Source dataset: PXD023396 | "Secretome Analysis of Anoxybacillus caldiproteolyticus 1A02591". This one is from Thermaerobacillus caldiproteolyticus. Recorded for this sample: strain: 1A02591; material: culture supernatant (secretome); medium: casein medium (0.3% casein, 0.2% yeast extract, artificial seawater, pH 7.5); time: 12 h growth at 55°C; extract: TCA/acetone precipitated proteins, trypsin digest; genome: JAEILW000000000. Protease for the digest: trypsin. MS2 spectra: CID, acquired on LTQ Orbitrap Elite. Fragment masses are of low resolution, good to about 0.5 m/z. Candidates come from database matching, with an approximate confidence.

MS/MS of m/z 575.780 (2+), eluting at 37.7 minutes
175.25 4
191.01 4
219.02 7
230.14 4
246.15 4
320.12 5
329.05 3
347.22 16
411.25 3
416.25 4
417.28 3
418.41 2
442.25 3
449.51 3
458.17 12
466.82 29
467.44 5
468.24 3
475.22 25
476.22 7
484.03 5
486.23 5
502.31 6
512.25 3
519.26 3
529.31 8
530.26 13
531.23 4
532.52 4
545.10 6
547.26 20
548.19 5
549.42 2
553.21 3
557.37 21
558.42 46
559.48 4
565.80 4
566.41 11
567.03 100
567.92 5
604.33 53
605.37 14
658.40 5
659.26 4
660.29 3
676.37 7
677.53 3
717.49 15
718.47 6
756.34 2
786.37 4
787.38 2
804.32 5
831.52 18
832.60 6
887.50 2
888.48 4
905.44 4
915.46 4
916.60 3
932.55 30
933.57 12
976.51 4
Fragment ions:
175.25 y1 +R
246.15 y2 +A
347.22 y3 +T
475.22 y4 +Q
604.33 y5 +E
717.49 y6 +L
831.52 y7 +N
932.55 y8 +T
466.82 y8++
219.02 b2 +SM
320.12 b3 +T
547.26 b5 +NL
676.37 b6 +E
804.32 b7 +Q
905.44 b8 +T
976.51 b9 +A
915.46 y8-NH3
529.31 b5-H2O
530.26 b5-NH3
658.40 b6-H2O
786.37 b7-H2O
887.50 b8-H2O
888.48 b8-NH3
191.01 a2
567.03 precursor-H2O++
476.22 y4 M+1
531.23 b5-NH3 M+1
548.19 b5 M+1
605.37 y5 M+1
677.53 b6 M+1
718.47 y6 M+1
832.60 y7 M+1
933.57 y8 M+1
Peptide: SMTNLEQTAR
Confidence in the match: 0.99
Runners-up: -
Formula: C45H79N15O18S
Calculated mass: 1149.5448 Da
Cleavages seen: 8 of 9
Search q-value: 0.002
From protein: Phosphatidylglycerophosphatase A (HNR31_002426, A0A7W0C0H2)
Measured neutral mass: 1149.545 Da
Termini: one end was not made by the enzyme
Order not shown by the fragments: S1-M2